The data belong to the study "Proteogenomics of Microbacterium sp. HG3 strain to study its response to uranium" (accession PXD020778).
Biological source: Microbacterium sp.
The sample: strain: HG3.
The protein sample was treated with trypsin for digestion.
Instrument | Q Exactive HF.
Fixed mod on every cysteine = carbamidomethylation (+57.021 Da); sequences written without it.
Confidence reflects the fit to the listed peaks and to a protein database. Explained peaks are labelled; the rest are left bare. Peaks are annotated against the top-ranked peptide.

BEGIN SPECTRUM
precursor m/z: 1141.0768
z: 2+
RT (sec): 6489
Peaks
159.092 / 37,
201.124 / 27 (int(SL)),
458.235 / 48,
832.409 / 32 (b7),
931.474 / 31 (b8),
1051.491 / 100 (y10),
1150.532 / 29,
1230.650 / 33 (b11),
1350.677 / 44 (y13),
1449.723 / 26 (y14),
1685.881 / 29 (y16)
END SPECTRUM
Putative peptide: DSVFFVHVSLVPFMGASGEQK
Confidence in the match: weak
Also possible: none found
Measured neutral mass: 2280.139 Da